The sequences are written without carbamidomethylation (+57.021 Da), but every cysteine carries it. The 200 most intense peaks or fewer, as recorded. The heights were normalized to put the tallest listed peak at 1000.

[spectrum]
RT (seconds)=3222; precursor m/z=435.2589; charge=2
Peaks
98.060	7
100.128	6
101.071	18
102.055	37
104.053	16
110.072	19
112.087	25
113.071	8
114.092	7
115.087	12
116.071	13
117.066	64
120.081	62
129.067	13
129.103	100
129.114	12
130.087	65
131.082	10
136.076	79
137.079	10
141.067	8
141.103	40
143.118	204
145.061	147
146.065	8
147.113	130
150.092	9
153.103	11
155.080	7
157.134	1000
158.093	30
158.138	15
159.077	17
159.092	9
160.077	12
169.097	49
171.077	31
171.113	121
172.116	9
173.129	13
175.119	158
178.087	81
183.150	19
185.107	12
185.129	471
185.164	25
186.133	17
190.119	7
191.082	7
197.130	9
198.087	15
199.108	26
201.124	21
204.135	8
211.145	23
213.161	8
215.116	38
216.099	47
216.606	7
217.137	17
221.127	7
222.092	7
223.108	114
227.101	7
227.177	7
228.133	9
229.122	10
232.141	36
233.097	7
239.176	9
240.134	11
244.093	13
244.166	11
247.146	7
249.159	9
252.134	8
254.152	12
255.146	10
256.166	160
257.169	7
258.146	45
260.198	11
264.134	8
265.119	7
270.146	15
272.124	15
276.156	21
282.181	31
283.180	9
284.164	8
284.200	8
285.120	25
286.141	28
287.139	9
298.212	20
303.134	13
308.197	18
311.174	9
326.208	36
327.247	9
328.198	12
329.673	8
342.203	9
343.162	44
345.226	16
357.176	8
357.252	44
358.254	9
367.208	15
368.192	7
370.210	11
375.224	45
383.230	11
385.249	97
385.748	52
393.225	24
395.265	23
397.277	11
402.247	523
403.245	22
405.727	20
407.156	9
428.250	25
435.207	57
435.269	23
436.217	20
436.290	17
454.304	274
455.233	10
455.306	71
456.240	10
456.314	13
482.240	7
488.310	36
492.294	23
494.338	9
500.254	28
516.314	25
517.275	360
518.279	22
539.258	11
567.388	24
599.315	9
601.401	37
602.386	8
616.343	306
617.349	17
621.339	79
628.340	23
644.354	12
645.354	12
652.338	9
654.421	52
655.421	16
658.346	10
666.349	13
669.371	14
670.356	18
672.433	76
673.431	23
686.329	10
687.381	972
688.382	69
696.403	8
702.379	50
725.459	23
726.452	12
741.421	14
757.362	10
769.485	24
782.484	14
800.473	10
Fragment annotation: y4 454.30; b2 145.06; y1 147.11; y1-H2O 129.10; y4 M+1 455.31; y1-NH3 130.09; a2 117.07; y6 654.42; b3 216.10; y3 357.25; b4-H2O 285.12; y5 567.39; y7 725.46; y6 M+1 655.42; b3-H2O 198.09; y8 782.48; b4 303.13; y4 M+2 456.31; y2 260.20; y8-NH3²⁺ 383.23; y3 M+1 358.25; b2 M+1 146.07; y5²⁺ 284.20
Best match: SGASLPPLK (probable)
Mods: none
Formula: C39H68N10O12
Error: +1.6 ppm
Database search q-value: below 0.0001
Protein: Carbonic anhydrase (692876, Q2F607)
Location: 41-49
Observed mass: 868.503 Da
Order taken from the database: none

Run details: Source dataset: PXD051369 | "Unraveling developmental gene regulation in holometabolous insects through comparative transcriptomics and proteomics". Material from Bombyx mori was analysed. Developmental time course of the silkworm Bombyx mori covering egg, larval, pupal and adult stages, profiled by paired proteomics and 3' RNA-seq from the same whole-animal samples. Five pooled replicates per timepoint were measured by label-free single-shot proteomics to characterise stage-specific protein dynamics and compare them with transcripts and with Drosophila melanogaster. Conditions of this sample: material: whole animal; time: pupa, day 3 post-pupation; stage: pupa. Enzyme used for proteolysis: trypsin. For these measurements the instrument was Orbitrap Exploris 480 and fragmentation was done by HCD.